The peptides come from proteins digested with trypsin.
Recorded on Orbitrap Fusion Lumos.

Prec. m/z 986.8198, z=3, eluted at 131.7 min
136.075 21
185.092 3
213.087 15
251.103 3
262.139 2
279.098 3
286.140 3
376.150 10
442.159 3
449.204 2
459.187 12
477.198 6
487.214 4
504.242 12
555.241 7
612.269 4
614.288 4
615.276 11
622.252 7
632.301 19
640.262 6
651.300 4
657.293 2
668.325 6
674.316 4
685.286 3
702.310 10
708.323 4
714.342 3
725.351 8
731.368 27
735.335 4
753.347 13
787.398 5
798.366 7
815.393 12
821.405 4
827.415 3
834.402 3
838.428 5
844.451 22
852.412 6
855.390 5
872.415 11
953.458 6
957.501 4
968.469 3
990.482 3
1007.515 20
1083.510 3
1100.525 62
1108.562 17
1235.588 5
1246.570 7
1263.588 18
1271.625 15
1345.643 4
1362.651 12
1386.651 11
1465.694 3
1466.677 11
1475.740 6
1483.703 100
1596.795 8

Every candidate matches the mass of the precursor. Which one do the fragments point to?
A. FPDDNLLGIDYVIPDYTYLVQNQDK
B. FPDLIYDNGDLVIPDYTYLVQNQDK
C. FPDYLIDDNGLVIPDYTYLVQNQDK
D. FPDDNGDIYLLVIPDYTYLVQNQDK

Option A. b and y ions matched in the spectrum: 18 for A, 14 for B, 14 for C and 14 for D.

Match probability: 0.99
Fragment matches:
y2: 262.139
y4: 504.242
y5: 632.301
y6: 731.368
y7: 844.451
y8: 1007.515
y9: 1108.562
y10: 1271.625
y11: 1386.651
y12: 1483.703
y13: 1596.795
b6: 702.310
b7: 815.393
b8: 872.415
b10: 1100.525
b11: 1263.588
b12: 1362.651
b13: 1475.740
y4-17: 487.214
y5-18: 614.288
y5-17: 615.276
y6-17: 714.342
y8-17: 990.482
y12-18: 1465.694
y12-17: 1466.677
b6-17: 685.286
b7-17: 798.366
b8-17: 855.390
b9-17: 968.469
b11-17: 1246.570
a6: 674.316
a7: 787.398
a11: 1235.588
int PD-28: 185.092
int PD: 213.087
int DY-28: 251.103
int DY: 279.098
int GID: 286.140
int PDY: 376.150
int PDDN: 442.159
int GIDY: 449.204
int PDYT: 477.198
int PDDNL: 555.241
int PDYTY: 640.262
int PDDNLL: 668.325
int PDYTYL: 753.347
Y immonium: 136.075